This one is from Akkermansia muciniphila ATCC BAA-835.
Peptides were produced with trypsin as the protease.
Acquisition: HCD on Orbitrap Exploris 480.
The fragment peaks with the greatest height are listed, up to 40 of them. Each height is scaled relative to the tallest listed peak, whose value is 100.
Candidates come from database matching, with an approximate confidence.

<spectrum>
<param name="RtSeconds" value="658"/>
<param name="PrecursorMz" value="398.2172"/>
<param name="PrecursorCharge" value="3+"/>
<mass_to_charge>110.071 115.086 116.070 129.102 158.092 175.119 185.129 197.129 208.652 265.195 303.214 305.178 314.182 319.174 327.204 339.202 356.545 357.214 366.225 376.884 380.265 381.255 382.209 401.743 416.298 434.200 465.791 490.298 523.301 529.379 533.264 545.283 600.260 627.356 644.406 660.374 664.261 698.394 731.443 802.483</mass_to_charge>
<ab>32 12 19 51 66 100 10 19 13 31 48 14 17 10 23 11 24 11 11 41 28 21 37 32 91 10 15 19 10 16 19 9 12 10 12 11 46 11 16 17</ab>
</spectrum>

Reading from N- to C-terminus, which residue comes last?
Arginine, i.e. R.

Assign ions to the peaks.
175.12: y1
303.21: y2
416.30: y3
208.65: y3^2+
529.38: y4
265.20: y4^2+
644.41: y5
731.44: y6
366.23: y6^2+
802.48: y7
401.74: y7^2+
465.79: y8^2+
523.30: y9^2+
664.26: b6
158.09: y1-17
357.21: y6-18^2+
600.26: b6-64
376.88: parent-64^3+

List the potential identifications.
1. M[Oxidation]DKASDILKR (99%)

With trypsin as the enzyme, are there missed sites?
2; cleavage was missed after K3 and K9.